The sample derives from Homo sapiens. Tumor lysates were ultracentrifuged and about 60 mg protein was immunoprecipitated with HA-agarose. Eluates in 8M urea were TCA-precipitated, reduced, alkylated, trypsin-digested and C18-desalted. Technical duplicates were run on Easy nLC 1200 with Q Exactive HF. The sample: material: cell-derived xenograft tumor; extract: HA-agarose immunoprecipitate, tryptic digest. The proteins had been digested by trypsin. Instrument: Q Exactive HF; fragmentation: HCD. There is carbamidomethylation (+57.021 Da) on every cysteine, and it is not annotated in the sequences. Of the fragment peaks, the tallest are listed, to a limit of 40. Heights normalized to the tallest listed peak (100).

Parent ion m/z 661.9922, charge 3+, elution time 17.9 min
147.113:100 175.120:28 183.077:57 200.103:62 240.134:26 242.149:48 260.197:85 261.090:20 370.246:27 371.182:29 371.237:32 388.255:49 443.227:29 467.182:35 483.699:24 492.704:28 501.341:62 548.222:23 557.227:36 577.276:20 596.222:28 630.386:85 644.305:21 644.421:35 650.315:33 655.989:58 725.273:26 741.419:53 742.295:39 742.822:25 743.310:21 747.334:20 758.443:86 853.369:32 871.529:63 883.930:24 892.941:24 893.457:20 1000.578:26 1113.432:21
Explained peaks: 147.113 = y1, 260.197 = y2, 388.255 = y3, 501.341 = y4, 630.386 = y5, 758.443 = y6, 871.529 = y7, 1000.578 = y8, 892.941 = y14²⁺, 200.103 = b2, 443.227 = b4, 725.273 = b6, 853.369 = b7, 492.704 = b8²⁺, 1113.432 = b9, 557.227 = b9²⁺, 370.246 = y3-H2O, 741.419 = y6-NH3, 883.930 = y14-H2O²⁺, 183.077 = b2-NH3, 483.699 = b8-H2O²⁺, 548.222 = b9-H2O²⁺, 655.989 = precursor-H2O³⁺, 242.149 = IQ internal, 261.090 = ME internal
Possible sequences:
1. AQKDEEKMEIQEIQLK and an aluminium ion in place of three protons (+23.958 Da), position not fixed by the fragments, 0.90
Protein: Tropomyosin alpha-1 chain (TPM1, P09493); Protein positions: 134-149; Taxon: Homo sapiens; Observed mass: 1982.955 Da